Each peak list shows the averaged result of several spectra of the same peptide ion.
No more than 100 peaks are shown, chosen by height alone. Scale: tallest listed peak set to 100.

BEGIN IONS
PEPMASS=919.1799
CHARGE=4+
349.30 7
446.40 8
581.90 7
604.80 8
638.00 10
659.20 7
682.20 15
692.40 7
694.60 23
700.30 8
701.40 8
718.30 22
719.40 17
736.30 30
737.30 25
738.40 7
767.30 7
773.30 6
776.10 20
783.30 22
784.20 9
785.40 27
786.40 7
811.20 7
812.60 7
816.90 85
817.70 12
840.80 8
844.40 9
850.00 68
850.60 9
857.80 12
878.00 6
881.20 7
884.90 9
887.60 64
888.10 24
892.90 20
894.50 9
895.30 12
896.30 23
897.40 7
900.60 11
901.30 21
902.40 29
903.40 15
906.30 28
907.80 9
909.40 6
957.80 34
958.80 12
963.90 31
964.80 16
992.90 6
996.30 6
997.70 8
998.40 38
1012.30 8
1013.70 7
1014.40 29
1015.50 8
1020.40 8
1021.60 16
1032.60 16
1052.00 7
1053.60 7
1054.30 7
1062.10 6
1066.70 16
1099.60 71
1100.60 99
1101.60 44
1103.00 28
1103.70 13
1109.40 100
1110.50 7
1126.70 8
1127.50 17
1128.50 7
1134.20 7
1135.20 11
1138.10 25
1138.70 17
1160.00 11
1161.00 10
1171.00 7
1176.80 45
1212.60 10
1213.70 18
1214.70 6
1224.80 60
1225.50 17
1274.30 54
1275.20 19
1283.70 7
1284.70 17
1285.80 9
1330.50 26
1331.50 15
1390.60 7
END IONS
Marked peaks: 349.30 y3; 638.00 b10^2+; 682.20 y6; 694.60 b11^2+; 767.30 y7-H2O; 776.10 b12^2+; 785.40 y7; 786.40 y7 13C; 816.90 b19^3+ or y14^2+; 850.00 b20^3+; 881.20 y15^2+; 887.60 b21^3+; 892.90 b14^2+; 895.30 y8-H2O; 896.30 y8-NH3; 897.40 y8-NH3 13C; 957.80 b15^2+; 963.90 b23^3+; 996.30 y9-H2O; 998.40 b24^3+; 1014.40 y9; 1021.60 b16^2+; 1032.60 b8; 1053.60 y18-H2O^2+; 1103.00 b17^2+; 1109.40 b27^3+; 1127.50 y10; 1128.50 y10 13C; 1160.00 b18^2+; 1176.80 b29^3+; 1224.80 b19^2+; 1274.30 b20^2+
Top hit: RHPYFYAPELLYYAEKYNEVLTQCCTESDK
Conf.: secure, 99%
Elemental formula: C167H241N39O51S2
Bonds covered: 16 of 29
Protein: Albumin (Alb, P02770)
Residues: 169-198
Species: Rattus norvegicus
Residues the ladder does not order: R1-P8, E9-L10, Y13-A14, T22-Q23, C25-E27, S28-D29

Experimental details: Sample: Rattus norvegicus. Fragmentation method: CID. MS2 resolution: low (0.5 m/z tolerance).